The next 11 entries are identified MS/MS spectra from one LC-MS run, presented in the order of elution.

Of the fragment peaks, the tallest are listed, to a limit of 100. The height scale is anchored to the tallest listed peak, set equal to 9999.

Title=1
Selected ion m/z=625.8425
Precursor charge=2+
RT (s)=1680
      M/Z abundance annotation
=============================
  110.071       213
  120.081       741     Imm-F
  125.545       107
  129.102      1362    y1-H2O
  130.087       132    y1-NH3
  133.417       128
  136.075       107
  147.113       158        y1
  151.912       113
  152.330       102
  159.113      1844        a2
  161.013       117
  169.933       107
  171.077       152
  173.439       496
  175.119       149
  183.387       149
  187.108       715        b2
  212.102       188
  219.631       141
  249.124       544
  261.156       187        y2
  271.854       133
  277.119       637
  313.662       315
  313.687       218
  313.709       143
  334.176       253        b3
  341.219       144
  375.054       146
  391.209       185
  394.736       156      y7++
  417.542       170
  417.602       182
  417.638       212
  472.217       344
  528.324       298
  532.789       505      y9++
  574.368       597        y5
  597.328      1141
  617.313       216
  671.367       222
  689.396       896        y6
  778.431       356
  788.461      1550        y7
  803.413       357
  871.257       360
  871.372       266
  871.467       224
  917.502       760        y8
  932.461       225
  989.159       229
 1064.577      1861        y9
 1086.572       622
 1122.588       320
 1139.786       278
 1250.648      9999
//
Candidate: SVFEVDGKKNK (prob. 99%)
Mods: none; Calculated monoisotopic mass: 1249.6667 Da; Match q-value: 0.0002

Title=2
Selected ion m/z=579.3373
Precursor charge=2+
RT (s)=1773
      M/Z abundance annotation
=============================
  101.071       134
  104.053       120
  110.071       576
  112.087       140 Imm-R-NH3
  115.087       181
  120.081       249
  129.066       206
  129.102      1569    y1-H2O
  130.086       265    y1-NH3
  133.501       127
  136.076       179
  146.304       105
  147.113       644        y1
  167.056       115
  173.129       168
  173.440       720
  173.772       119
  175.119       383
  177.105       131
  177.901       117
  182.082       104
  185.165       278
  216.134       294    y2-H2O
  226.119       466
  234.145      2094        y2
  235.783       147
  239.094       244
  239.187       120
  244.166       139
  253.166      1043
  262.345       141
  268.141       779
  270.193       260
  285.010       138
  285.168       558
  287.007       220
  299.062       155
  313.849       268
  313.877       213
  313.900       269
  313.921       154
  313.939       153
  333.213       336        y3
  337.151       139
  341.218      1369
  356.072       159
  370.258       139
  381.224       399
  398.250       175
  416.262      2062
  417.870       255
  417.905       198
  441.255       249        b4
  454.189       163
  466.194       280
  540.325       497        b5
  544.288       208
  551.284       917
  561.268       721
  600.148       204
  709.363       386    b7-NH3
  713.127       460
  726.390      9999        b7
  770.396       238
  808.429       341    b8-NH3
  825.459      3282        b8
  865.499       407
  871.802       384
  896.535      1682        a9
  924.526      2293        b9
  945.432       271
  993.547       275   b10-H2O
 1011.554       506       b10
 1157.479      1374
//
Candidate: RVANVADVVSK (prob. 99%)
Mods: none; Calculated monoisotopic mass: 1156.6564 Da; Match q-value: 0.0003

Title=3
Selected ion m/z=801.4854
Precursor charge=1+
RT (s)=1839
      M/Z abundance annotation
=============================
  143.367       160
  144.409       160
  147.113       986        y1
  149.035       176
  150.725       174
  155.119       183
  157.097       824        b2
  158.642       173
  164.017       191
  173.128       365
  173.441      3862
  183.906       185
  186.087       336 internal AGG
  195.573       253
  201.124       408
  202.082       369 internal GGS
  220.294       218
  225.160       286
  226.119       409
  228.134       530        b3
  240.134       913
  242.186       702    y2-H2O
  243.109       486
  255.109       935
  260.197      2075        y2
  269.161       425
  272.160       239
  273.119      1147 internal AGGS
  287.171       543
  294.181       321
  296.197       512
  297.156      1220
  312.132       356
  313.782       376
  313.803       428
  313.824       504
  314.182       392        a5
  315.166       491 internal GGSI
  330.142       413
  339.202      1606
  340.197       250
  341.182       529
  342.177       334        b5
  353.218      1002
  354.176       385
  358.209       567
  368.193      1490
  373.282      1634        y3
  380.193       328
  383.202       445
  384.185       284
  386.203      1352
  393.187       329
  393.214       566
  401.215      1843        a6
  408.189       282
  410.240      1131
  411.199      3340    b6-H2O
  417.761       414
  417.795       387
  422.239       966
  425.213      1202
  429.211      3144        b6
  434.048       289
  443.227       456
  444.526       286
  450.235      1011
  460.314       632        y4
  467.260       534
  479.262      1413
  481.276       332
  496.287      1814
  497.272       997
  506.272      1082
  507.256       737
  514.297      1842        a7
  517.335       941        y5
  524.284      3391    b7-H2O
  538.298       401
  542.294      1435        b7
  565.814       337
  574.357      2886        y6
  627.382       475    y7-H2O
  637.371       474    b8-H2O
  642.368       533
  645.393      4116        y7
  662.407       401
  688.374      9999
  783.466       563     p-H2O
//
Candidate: GVAGGSILK (prob. 99%)
Mods: none; Calculated monoisotopic mass: 800.4756 Da; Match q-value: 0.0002

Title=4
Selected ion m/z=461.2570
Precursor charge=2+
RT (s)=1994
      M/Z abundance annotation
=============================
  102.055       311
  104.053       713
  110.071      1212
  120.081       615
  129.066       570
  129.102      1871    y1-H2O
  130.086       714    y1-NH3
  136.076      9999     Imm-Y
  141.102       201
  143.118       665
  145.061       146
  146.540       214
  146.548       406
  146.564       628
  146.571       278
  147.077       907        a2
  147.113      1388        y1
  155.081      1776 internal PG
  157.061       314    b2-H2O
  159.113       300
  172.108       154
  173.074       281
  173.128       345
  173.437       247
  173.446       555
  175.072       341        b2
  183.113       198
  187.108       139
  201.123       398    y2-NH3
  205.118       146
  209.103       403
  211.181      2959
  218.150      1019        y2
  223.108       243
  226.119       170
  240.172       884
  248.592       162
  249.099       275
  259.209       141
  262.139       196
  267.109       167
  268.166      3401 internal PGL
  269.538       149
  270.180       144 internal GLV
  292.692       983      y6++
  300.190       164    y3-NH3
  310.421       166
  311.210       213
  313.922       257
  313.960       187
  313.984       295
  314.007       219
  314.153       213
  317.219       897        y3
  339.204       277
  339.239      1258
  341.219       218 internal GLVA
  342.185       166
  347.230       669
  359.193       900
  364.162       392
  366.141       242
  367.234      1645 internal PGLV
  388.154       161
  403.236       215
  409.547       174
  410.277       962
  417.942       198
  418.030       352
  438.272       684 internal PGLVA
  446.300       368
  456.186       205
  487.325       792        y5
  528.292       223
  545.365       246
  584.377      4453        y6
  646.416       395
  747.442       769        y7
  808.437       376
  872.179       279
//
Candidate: SSYPGLVAK (prob. 99%)
Mods: none; Calculated monoisotopic mass: 920.4967 Da; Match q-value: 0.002

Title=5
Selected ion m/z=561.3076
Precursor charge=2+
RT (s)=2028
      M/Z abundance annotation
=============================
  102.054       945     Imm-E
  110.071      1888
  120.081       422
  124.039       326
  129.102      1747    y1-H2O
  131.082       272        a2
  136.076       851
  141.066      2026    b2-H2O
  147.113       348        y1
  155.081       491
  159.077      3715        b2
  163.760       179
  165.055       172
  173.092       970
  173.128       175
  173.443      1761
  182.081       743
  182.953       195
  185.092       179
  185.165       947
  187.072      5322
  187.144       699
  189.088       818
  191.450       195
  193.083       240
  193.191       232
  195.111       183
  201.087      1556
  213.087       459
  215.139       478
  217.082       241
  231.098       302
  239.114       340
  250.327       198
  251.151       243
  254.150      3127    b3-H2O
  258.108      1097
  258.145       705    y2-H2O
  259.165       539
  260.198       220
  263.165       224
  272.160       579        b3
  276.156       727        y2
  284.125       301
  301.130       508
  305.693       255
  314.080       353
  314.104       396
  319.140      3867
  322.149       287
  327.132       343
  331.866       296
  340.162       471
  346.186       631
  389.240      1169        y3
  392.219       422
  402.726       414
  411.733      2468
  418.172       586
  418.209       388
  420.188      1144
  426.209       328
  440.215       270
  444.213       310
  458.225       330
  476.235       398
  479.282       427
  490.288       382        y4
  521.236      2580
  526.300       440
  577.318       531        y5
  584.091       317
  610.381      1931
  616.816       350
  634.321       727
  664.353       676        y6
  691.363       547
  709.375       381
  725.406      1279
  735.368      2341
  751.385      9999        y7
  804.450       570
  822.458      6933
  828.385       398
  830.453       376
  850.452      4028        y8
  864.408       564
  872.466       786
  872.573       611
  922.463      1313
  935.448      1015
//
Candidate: GTLVSSSTLEK (prob. 99%)
Mods: none; Calculated monoisotopic mass: 1120.5976 Da; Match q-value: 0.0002
Apparently also in the isolation window: GEAETITTHY, charge 2, m/z 561.26; its peaks: y1 182.081 | b2 187.072 | b3 258.108 | y2 319.140 | y3 420.188 | y4 521.236 | y5 634.321 | y6 735.368 | y7 864.408 | y8 935.448

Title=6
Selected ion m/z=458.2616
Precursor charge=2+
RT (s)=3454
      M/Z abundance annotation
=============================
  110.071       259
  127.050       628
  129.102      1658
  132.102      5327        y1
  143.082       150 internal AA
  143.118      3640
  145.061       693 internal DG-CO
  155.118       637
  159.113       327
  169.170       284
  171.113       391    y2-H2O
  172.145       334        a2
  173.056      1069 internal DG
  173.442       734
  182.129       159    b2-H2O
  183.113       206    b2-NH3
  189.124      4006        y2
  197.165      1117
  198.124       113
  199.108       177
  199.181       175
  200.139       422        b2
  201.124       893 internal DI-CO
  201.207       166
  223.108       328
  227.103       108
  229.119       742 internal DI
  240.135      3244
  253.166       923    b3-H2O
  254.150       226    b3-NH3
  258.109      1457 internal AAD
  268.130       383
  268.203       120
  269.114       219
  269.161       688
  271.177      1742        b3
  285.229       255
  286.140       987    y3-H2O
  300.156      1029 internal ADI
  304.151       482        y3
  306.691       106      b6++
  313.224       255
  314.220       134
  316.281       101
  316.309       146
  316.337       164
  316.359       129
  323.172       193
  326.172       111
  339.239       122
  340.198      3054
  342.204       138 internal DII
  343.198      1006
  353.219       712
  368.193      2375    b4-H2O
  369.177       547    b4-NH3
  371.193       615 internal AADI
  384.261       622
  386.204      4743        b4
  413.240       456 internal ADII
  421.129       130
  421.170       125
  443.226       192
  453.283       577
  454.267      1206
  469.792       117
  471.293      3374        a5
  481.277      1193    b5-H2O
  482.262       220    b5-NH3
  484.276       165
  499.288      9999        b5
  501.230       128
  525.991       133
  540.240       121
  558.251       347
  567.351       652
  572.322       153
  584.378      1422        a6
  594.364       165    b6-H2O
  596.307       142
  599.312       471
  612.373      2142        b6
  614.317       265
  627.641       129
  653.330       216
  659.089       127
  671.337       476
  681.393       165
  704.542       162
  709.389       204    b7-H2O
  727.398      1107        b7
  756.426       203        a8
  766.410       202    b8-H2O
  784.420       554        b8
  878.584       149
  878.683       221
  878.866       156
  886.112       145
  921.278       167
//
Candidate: KAADIIDGL (prob. 99%)
Mods: none; Calculated monoisotopic mass: 914.5073 Da; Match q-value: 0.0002

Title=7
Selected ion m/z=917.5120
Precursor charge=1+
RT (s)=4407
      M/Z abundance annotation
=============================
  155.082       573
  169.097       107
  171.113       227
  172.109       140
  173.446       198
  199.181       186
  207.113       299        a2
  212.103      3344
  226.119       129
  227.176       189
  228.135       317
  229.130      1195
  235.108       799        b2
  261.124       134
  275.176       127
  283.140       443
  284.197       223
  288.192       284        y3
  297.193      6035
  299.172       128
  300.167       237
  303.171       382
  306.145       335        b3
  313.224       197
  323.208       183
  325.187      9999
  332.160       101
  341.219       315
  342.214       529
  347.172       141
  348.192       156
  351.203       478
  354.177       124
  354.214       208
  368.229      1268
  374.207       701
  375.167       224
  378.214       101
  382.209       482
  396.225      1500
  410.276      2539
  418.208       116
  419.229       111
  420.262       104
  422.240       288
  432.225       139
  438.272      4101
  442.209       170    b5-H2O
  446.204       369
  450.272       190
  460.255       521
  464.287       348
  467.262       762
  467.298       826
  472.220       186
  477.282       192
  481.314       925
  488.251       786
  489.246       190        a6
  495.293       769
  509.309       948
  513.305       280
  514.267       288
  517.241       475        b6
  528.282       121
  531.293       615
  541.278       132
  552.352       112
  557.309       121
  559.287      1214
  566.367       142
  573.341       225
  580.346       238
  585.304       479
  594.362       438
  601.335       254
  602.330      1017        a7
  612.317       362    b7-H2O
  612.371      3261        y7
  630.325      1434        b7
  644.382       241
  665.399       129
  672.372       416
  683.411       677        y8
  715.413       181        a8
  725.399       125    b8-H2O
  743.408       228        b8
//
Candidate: YAAPGGLIGV (prob. 90%)
Mods: none; Calculated monoisotopic mass: 916.5018 Da; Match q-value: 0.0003

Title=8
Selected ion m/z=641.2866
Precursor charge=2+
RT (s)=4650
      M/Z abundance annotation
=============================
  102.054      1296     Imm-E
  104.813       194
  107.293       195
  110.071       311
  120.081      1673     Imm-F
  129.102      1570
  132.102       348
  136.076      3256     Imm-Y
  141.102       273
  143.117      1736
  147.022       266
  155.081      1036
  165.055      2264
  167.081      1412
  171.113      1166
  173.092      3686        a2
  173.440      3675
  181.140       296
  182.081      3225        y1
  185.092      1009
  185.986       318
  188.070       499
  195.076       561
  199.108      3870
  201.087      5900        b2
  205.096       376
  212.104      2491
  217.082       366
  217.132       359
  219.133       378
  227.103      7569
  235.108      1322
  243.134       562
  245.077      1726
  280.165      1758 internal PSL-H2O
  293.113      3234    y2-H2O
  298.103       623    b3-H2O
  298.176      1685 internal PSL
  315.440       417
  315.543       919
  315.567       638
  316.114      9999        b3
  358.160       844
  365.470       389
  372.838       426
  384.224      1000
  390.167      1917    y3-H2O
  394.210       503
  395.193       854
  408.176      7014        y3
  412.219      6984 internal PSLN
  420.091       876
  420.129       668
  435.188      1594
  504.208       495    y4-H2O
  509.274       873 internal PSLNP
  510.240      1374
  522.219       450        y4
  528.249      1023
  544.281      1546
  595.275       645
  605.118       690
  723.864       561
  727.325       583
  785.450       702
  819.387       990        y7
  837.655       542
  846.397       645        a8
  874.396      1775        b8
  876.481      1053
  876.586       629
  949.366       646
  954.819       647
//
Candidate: AEDFPSLNPEY (prob. 99%)
Mods: none; Calculated monoisotopic mass: 1280.5561 Da; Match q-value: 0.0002

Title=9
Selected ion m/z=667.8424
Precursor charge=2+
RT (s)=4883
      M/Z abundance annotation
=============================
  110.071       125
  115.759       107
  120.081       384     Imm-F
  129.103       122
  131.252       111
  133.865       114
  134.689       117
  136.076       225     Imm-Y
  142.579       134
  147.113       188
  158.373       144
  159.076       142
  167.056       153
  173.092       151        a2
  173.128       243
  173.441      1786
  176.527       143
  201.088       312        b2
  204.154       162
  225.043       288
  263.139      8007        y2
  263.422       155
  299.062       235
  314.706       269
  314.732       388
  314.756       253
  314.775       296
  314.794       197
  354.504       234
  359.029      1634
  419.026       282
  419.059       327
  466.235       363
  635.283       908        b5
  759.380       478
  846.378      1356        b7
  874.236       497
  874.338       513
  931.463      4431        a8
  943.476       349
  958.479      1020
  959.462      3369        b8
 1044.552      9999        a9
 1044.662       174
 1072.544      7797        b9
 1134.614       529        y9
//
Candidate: AEYDRPNLLPF (prob. 99%)
Mods: none; Calculated monoisotopic mass: 1333.6667 Da; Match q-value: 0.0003

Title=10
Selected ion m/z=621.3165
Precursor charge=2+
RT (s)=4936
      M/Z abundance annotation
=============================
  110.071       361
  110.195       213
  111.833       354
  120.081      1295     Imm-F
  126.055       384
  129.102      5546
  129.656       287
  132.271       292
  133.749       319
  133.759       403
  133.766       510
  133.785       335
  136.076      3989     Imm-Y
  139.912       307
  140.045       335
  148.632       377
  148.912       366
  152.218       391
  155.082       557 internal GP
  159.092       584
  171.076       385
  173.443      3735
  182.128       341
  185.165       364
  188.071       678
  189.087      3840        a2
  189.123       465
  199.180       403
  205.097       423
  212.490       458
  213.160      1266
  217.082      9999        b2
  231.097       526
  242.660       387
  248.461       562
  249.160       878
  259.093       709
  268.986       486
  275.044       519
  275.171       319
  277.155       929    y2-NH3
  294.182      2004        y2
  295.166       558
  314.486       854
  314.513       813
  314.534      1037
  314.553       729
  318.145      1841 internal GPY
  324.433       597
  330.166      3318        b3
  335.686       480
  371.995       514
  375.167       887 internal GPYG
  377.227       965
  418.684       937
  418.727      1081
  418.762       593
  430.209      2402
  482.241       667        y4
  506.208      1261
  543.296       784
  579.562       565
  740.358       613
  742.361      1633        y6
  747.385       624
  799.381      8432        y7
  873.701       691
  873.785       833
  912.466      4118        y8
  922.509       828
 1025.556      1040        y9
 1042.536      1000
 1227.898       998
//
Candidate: SELLGPYGMKF (prob. 99%)
Mods: none; Calculated monoisotopic mass: 1240.6162 Da; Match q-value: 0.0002

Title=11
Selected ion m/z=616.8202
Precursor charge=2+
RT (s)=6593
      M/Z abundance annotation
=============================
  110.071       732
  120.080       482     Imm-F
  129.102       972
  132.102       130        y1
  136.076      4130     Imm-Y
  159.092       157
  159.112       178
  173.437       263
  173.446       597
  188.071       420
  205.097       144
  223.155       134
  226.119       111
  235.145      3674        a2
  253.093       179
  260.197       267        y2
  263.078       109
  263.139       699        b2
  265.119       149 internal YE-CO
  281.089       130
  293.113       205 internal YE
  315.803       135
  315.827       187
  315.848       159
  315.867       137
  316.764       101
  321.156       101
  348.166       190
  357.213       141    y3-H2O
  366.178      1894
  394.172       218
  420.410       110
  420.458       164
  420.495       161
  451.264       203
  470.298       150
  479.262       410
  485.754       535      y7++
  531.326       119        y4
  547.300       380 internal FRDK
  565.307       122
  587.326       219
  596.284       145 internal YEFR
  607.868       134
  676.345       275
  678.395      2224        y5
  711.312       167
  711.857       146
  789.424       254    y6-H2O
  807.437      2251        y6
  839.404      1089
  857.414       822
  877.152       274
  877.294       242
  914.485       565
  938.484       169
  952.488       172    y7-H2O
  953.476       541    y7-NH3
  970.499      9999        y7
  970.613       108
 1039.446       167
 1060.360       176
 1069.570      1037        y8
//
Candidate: YVYEFRDKL (prob. 99%)
Mods: none; Calculated monoisotopic mass: 1231.6237 Da; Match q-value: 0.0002

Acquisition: Sample species: Homo sapiens. Digestion enzyme: none used. Mass spectrometer used: Orbitrap Fusion.